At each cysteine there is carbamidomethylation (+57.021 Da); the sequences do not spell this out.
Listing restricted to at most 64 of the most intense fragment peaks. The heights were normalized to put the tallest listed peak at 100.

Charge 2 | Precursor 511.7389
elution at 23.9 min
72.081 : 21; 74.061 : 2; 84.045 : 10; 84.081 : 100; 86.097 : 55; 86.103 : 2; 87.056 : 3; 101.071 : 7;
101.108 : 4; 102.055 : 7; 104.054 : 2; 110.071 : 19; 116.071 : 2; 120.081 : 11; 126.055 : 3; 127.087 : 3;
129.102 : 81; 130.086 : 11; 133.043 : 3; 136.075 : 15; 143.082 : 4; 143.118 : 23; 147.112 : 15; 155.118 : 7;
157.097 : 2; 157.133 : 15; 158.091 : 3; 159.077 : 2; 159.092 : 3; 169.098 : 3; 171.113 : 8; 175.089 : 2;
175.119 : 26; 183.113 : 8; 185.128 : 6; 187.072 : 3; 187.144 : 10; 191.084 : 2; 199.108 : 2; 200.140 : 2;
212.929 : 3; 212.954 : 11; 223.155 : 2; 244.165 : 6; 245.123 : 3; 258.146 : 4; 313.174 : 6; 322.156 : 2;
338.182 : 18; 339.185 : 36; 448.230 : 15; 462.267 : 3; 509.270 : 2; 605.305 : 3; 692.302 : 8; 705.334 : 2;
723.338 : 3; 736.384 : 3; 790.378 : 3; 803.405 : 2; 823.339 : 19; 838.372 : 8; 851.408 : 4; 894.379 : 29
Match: KAMEDWSR
Match probability: 99%
Molecular formula: C43H67N13O14S; Calculated monoisotopic mass: 1021.4651 Da; Intensity explained: 35%; Bonds covered: 5 of 7; Protein match: Metalloendopeptidase (DPMN_149958, A0A9D4FCS7); Taxon: Dreissena polymorpha; Measured neutral mass: 1021.463 Da
Peaks accounted for:
- y1 +R, 175.119
- y3 +WS, 448.230
- y5 +ED, 692.302
- y6 +M, 823.339
- y7 +A, 894.379
- b2 +KA, 200.140
- y1-NH3, 158.091
- y2-NH3, 245.123
- b2-NH3, 183.113
- b3-H2O, 313.174
- a1, 101.108
- imm(E-H2O), 84.045
- imm(K-NH3), 84.081
- imm(E), 102.055
- imm(M), 104.054
- imm(W), 159.092

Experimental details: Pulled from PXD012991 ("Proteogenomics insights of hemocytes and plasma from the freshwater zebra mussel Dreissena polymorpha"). The material is from Dreissena polymorpha. The peptides result from digestion with trypsin. The spectra were recorded on Q Exactive.